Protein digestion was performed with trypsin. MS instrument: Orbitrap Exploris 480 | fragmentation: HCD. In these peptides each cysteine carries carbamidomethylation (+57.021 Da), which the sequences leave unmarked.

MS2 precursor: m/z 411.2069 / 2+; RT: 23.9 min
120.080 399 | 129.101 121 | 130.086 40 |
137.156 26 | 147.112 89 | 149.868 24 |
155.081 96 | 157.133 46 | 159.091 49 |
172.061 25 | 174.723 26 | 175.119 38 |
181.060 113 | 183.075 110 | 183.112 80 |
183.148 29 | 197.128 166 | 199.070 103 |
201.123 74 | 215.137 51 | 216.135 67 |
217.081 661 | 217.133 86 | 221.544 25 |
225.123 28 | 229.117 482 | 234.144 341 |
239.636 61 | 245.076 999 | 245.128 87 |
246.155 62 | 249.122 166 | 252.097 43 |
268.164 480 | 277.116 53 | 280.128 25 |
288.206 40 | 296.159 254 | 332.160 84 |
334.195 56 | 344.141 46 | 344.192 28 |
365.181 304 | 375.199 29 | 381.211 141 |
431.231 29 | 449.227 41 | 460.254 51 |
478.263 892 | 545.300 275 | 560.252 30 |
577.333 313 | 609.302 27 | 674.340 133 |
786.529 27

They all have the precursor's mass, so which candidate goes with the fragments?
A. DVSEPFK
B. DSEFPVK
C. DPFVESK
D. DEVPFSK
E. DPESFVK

Answer D: DEVPFSK. The b and y ion matches total 1 for A, 1 for B, 2 for C, 8 for D and 1 for E.

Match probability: 98%
Matched peaks:
120.080,imm F
129.101,y1-H2O+
130.086,y1-NH3+
147.112,y1+
197.128,internal VP
201.123,internal EV-CO
216.135,y2-H2O+
217.081,a2+
217.133,internal PF-CO
229.117,internal EV
234.144,y2+
239.636,y4++
245.076,b2+
245.128,internal PF
332.160,internal PFS
344.141,b3+
381.211,y3+
460.254,y4-H2O+
478.263,y4+
577.333,y5+